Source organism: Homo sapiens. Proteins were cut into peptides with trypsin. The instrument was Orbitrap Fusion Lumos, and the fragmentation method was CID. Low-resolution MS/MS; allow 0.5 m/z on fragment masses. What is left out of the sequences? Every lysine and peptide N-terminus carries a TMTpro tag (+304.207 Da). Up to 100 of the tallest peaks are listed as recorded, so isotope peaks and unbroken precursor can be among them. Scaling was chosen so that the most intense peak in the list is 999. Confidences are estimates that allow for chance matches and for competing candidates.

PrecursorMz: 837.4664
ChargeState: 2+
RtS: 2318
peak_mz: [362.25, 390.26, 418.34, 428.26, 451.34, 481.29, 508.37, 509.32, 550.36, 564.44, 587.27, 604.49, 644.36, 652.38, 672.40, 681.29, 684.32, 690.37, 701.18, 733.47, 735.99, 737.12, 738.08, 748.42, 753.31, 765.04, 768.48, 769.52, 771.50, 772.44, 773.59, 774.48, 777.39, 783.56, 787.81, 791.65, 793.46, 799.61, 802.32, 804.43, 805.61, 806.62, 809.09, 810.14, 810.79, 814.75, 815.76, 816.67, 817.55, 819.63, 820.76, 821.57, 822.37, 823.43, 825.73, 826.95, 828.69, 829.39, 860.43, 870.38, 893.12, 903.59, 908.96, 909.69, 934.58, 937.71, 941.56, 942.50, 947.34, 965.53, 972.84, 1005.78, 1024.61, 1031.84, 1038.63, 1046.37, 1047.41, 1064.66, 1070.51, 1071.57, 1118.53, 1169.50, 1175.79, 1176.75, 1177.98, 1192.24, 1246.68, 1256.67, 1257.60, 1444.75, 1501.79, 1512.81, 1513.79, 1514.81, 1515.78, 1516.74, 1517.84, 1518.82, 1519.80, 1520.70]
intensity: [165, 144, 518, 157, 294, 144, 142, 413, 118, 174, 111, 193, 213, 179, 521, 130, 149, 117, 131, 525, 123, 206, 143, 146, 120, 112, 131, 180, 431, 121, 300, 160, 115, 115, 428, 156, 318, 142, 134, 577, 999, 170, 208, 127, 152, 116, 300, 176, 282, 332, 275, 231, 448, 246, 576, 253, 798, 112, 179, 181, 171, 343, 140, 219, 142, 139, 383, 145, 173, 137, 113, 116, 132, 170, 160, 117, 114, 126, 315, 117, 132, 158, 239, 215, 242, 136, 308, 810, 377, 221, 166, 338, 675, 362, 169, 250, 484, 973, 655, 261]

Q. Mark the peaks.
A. 428.26 = y4+, 684.32 = y7+ +GAQ, 771.50 = y8+ +S, 870.38 = y9+ +V, 941.56 = y10+ +A, 1070.51 = y11+ +E, 1256.67 = y12+ +W, 418.34 = b1+ +L, 604.49 = b2+ +W, 733.47 = b3+ +E, 804.43 = b4+ +A, 903.59 = b5+ +V, 1246.68 = b9+, 390.26 = a1+, 828.69 = precursor-H2O++, 772.44 = y8+ isotope, 942.50 = y10+ isotope, 1071.57 = y11+ isotope, 1257.60 = y12+ isotope

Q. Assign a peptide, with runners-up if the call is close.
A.
- LWEAVSGAQPVGR [99%]

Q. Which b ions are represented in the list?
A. b1, b2, b3, b4, b5 and b9.